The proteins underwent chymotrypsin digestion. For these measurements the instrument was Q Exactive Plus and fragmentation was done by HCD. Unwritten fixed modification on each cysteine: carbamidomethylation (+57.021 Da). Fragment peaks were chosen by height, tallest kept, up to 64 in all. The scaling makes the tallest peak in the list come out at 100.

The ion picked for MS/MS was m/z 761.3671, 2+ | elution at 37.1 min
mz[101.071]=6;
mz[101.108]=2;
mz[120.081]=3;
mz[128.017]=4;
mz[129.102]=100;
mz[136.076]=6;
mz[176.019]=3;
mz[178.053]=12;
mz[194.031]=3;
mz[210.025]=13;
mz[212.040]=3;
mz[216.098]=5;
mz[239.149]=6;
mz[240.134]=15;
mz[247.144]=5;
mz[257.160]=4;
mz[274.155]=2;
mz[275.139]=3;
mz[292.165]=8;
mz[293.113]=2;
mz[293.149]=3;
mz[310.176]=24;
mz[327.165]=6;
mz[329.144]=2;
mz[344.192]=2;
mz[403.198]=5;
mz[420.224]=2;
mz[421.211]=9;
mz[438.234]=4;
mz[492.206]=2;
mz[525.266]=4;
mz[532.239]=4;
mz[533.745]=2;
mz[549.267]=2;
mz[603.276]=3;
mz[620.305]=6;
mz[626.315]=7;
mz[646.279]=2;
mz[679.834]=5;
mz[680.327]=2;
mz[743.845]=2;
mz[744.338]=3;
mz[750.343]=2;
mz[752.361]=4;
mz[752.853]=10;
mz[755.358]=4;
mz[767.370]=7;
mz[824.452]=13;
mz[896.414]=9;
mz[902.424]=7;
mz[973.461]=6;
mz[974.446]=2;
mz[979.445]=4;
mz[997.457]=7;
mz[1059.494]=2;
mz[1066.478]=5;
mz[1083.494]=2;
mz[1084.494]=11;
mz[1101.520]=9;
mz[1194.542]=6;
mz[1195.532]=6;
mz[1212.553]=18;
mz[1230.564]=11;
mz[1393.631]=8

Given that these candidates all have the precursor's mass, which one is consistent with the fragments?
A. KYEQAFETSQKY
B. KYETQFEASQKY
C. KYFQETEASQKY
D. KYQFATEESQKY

KYEQAFETSQKY, listed as A. Matched ions (b and y): 19 for A, 11 for B, 10 for C and 10 for D.

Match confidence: 0.99
Fragment annotation: 310.176 = y2, 438.234 = y3, 525.266 = y4, 626.315 = y5, 755.358 = y6, 902.424 = y7, 973.461 = y8, 1101.520 = y9, 1230.564 = y10, 1393.631 = y11, 292.165 = b2, 421.211 = b3, 549.267 = b4, 620.305 = b5, 767.370 = b6, 896.414 = b7, 997.457 = b8, 1084.494 = b9, 1212.553 = b10, 293.149 = y2-NH3, 420.224 = y3-H2O, 274.155 = b2-H2O, 275.139 = b2-NH3, 403.198 = b3-H2O, 532.239 = b4-NH3, 603.276 = b5-NH3, 750.343 = b6-NH3, 979.445 = b8-H2O, 1066.478 = b9-H2O, 533.745 = b9-H2O²⁺, 1194.542 = b10-H2O, 1195.532 = b10-NH3, 101.108 = a1, 752.361 = p-H2O²⁺, 752.853 = p-NH3²⁺, 216.098 = internal-SQ, 257.160 = internal-QK, 293.113 = internal-YE, 329.144 = internal-EQA, 344.192 = internal-SQK, 492.206 = internal-YEQA, 101.071 = immonium Q, 120.081 = immonium F, 136.076 = immonium Y